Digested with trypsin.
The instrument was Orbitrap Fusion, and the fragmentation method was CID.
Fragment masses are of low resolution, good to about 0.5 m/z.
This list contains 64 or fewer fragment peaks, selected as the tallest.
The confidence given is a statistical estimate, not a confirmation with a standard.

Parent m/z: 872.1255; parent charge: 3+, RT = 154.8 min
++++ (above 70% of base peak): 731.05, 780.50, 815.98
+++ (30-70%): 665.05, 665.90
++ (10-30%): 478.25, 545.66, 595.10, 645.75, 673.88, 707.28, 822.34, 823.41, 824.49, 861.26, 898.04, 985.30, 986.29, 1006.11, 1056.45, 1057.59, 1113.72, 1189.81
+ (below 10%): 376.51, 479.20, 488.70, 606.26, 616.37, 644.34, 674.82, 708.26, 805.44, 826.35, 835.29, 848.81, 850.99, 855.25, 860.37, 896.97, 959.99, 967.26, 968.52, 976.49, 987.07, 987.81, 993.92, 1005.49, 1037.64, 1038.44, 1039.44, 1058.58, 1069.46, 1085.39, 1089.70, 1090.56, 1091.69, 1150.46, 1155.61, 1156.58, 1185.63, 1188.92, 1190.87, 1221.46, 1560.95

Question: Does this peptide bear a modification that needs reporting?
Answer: Yes. To be listed: a TMT 6/10/11-plex tag on the N-terminus.

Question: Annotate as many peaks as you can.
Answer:
mz,ion
478.25,y4
606.26,y5
707.28,y6
822.34,y7
985.30,y8
1056.45,y9
1155.61,y10
976.49,b7
1089.70,b8
595.10,b9++
673.88,b11++
896.97,b15++
1039.44,y9-NH3
665.05,b11-H2O++
479.20,y4 iso1
708.26,y6 iso1
986.29,y8 iso1
1057.59,y9 iso1

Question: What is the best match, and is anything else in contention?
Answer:
#1 (tmt)-SFVLNDAIVTGLVAYDTQSDTR 99%

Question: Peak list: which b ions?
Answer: b7, b8, b9, b11 and b15.

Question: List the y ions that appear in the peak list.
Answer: y4, y5, y6, y7, y8, y9 and y10.

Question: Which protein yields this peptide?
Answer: Uncharacterized protein (PAPYR_5575, A0ABQ8UHA3), residues 85 to 106.